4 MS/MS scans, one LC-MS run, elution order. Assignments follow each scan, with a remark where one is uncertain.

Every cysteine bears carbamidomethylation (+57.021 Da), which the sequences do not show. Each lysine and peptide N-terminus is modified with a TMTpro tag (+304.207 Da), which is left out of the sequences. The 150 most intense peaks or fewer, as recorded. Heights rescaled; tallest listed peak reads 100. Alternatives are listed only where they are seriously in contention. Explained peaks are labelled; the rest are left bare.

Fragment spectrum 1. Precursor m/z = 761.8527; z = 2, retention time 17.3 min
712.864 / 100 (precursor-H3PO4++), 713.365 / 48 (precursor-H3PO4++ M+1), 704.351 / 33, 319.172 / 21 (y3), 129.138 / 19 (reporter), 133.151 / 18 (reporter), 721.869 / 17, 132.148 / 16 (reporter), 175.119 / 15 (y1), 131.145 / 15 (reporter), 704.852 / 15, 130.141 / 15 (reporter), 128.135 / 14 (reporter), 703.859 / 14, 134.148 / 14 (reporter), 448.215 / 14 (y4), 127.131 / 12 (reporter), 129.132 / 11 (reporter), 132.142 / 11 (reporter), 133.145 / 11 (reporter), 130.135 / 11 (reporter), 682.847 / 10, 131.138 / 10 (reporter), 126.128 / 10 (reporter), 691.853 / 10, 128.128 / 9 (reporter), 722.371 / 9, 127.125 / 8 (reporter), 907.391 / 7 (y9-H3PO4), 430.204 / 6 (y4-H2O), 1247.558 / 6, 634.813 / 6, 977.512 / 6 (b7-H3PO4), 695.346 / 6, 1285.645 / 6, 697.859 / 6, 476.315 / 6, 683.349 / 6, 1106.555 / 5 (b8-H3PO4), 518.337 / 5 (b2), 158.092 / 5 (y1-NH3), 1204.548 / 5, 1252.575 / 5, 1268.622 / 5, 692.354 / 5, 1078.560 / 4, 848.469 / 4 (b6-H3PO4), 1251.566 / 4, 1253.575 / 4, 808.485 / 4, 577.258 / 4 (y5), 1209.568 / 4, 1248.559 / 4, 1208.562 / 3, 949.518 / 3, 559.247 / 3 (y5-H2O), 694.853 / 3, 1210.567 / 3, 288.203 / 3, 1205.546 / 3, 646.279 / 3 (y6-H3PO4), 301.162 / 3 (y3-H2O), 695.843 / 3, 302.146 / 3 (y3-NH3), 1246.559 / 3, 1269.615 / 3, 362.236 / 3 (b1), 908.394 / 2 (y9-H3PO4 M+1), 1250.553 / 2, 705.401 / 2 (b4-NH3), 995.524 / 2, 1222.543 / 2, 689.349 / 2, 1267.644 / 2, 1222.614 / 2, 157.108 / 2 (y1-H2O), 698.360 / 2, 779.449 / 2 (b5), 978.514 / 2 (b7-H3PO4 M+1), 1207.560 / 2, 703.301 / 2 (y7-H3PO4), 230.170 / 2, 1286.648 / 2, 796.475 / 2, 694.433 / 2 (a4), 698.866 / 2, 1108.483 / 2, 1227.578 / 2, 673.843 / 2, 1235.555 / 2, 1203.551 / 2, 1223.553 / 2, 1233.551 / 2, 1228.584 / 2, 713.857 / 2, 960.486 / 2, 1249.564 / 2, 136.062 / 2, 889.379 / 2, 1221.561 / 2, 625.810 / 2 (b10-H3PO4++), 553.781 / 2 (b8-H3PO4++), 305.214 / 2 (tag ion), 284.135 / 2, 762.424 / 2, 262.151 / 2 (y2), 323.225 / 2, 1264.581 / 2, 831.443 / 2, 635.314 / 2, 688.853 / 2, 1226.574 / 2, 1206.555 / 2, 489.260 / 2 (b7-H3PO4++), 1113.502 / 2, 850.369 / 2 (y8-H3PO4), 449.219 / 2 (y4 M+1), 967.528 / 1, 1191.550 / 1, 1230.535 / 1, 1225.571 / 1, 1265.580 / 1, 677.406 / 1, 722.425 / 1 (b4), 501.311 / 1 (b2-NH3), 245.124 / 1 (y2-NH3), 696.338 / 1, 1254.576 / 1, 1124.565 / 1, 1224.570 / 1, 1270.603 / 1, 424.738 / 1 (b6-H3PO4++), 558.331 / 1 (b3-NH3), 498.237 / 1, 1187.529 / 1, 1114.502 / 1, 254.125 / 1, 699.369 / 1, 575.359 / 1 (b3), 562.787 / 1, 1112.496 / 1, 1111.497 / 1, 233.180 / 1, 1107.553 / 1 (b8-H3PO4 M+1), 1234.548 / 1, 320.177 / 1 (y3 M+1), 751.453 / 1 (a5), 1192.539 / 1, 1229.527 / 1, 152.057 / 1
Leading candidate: GRGFGS(ph)EEGSR
How sure: confident, 99%
Elemental formula: C53[13C]7H97N18[15N]2O24P
Calculated mass: 1521.6898 Da
From protein: RNA-binding protein 8A (Rbm8a, Q9CWZ3)
Neutral mass: 1521.691 Da

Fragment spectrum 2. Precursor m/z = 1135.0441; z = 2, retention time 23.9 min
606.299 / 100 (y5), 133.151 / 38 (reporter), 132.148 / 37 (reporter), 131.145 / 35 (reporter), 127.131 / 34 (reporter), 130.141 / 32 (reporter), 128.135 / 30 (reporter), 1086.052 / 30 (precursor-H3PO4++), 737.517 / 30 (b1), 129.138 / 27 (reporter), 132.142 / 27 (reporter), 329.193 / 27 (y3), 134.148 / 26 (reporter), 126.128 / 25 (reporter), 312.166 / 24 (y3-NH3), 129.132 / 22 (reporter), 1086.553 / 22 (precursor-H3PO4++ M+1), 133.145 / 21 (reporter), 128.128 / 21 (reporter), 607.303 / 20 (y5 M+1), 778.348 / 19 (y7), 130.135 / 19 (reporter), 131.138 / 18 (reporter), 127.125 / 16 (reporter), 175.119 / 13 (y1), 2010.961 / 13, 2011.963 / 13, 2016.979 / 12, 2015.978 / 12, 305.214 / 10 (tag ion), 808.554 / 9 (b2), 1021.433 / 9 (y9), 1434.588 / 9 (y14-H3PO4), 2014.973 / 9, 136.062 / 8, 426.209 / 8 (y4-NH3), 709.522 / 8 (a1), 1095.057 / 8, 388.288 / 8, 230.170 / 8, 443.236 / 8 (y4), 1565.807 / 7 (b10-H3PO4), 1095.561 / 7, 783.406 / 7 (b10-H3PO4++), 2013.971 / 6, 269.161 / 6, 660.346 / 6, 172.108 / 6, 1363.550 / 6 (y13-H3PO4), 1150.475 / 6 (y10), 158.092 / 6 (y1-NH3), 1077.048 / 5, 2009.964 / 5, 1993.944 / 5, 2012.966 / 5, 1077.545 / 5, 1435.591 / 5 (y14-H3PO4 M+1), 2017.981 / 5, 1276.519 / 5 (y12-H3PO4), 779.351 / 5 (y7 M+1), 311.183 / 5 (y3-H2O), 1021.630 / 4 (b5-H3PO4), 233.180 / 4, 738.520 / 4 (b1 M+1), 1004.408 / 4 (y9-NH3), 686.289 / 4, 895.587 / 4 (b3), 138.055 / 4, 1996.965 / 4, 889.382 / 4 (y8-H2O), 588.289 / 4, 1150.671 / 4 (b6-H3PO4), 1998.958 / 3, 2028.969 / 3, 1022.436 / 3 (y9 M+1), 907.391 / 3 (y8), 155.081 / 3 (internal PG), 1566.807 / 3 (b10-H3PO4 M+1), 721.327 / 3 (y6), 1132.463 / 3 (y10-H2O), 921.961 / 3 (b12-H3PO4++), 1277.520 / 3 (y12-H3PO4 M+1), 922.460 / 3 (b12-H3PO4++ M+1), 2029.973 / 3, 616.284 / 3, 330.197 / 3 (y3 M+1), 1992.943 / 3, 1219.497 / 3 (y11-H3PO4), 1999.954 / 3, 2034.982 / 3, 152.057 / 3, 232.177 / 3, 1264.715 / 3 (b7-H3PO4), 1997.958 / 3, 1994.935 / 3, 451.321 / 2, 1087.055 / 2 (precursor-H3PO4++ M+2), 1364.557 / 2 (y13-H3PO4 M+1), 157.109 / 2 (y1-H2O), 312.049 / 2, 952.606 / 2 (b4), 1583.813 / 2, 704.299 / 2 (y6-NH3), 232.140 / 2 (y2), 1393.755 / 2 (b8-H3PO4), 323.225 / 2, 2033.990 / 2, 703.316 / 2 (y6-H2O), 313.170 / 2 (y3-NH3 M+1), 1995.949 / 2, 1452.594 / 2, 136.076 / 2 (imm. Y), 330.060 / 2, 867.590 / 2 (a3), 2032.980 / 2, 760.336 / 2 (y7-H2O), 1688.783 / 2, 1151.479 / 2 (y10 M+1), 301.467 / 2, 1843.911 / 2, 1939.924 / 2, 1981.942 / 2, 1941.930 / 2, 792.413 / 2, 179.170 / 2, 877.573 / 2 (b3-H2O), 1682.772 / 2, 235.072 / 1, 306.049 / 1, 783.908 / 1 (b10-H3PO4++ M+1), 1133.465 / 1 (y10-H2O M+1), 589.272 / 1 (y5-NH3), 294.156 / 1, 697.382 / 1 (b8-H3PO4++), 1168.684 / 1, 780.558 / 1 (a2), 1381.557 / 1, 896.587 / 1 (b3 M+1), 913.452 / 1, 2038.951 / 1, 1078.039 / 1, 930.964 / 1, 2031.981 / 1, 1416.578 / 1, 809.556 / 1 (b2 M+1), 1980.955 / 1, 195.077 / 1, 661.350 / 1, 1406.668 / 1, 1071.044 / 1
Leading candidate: KASGS(ph)ENEGDYNPGR
How sure: confident, 99%
Elemental formula: C79[13C]14H148N23[15N]4O36P
Calculated mass: 2268.0669 Da
From protein: DNA topoisomerase 2-beta (Top2b, Q64511)
Neutral mass: 2268.074 Da

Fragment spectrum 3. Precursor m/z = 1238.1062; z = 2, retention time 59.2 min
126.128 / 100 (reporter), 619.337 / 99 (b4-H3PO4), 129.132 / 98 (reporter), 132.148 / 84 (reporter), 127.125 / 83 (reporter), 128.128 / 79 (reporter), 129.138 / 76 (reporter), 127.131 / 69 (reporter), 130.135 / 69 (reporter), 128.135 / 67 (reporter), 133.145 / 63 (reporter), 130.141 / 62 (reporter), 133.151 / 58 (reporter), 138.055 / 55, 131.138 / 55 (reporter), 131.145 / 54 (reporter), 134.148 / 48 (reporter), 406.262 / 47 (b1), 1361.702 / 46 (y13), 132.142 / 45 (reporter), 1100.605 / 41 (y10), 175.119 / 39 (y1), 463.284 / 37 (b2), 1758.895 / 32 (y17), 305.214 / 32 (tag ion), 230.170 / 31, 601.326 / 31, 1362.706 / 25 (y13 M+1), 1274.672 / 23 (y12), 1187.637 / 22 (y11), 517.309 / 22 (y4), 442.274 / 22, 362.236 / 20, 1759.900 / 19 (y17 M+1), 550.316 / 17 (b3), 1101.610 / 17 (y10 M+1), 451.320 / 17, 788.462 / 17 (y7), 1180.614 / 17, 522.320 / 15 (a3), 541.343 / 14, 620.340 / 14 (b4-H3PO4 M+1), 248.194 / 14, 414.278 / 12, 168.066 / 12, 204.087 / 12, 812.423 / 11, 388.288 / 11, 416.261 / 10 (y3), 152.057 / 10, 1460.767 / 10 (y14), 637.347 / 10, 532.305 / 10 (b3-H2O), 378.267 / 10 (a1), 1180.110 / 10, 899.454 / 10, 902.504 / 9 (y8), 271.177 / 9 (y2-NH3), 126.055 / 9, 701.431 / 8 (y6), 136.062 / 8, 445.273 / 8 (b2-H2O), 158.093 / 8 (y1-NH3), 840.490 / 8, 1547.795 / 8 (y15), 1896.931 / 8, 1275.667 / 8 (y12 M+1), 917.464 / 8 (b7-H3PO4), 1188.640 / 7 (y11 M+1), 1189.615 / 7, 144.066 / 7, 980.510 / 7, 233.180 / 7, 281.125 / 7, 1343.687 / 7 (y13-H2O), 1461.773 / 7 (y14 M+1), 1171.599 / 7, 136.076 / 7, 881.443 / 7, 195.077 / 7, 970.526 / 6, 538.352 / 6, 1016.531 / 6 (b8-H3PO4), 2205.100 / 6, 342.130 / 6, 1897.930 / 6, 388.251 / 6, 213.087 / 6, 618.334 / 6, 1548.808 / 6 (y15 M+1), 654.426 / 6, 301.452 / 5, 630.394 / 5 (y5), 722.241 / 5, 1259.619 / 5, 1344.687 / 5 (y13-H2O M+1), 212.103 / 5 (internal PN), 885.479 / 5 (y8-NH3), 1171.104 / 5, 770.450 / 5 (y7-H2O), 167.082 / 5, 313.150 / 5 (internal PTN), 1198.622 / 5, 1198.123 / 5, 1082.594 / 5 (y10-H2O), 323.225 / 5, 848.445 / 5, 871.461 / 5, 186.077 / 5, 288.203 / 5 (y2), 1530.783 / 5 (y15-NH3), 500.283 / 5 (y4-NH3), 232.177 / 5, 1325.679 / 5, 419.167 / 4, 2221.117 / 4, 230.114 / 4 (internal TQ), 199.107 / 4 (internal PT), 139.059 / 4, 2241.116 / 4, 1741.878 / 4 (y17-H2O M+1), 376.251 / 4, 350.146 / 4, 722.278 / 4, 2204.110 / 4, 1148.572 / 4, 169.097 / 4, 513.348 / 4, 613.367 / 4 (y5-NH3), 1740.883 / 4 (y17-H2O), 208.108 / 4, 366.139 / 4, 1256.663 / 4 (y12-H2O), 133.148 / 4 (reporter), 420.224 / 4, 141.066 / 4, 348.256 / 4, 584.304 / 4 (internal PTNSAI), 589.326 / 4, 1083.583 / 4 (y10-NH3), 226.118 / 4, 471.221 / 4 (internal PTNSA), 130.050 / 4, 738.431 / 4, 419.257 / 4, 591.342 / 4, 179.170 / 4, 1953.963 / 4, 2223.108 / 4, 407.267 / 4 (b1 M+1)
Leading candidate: TGSS(ph)PNSVSSSPTNSAITQLR
How sure: likely, 70%
Lower-ranked matches: TGSSPNS(ph)VSSSPTNSAITQLR (unlikely, 30%)
The fragments leave the site open.
From protein: Zinc finger E-box-binding homeobox 2 (Zeb2, Q9R0G7)
Neutral mass: 2474.198 Da

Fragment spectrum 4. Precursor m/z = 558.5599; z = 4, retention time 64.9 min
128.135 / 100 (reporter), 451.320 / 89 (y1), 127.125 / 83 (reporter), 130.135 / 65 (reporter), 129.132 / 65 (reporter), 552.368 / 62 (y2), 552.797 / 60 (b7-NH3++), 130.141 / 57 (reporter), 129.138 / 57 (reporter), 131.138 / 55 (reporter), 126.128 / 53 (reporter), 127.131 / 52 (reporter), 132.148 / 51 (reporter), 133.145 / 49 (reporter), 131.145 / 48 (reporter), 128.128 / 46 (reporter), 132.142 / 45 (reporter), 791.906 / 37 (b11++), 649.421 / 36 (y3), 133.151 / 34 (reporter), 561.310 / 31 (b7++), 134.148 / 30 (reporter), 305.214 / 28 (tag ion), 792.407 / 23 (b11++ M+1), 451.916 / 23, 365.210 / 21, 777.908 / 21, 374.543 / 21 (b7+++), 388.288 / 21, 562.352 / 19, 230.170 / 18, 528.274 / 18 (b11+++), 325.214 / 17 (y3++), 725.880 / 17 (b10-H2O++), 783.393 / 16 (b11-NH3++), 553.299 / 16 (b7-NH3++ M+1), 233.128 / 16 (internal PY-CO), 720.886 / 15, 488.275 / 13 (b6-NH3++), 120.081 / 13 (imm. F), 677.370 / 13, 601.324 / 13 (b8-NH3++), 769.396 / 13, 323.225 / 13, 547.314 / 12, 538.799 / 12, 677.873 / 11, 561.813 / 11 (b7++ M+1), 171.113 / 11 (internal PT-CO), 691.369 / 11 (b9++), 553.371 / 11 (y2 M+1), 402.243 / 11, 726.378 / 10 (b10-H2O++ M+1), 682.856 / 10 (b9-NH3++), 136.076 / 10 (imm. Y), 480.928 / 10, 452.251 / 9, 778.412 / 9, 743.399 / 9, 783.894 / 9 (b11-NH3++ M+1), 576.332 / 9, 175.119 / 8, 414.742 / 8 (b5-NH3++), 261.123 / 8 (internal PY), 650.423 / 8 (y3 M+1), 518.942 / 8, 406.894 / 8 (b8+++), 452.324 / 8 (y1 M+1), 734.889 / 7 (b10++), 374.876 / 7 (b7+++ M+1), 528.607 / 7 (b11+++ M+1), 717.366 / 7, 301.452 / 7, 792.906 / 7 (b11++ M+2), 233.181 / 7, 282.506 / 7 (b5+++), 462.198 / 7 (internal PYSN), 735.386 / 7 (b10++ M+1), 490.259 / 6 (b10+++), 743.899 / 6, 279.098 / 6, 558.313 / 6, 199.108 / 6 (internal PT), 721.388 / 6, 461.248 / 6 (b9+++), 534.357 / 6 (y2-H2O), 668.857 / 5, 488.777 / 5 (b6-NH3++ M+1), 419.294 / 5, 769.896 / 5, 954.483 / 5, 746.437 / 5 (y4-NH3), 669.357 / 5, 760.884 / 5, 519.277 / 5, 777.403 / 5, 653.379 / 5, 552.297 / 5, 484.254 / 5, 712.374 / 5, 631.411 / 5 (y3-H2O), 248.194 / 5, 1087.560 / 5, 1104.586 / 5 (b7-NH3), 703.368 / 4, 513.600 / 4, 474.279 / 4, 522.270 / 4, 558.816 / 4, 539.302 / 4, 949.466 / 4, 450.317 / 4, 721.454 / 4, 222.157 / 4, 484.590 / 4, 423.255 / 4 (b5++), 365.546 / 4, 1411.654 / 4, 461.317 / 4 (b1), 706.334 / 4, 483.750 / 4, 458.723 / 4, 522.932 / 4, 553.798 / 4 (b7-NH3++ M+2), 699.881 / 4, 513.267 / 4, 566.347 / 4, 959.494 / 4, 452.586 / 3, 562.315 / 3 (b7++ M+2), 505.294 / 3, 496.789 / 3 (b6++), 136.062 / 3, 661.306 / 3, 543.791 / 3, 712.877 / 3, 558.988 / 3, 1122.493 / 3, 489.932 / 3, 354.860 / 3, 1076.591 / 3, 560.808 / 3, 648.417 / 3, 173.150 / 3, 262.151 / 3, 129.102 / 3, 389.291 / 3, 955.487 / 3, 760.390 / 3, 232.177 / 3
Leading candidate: RGGNRFEPYSNPTK
How sure: confident, 99%
Elemental formula: C86[13C]14H157N25[15N]4O28
Calculated mass: 2230.2104 Da
From protein: Heterogeneous nuclear ribonucleoprotein M (Hnrnpm, Q9D0E1)
Neutral mass: 2230.210 Da

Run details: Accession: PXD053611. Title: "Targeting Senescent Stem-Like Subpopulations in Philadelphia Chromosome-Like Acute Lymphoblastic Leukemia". organism=Mus musculus. Recorded for this sample: run type: fraction series; material: leukemia cells from xenograft; health: CRLF2-rearranged Ph-like B-cell acute lymphoblastic leukemia; treatment: ruxolitinib in vivo; extract: TiO2 phosphopeptide enrichment; mixed channels: ruxolitinib 0, 3, 7, 28, 56 days in two xenograft models; fraction: 15. The protease here was trypsin. The peptide ions were fragmented by HCD; the mass spectrometer was Q Exactive HF.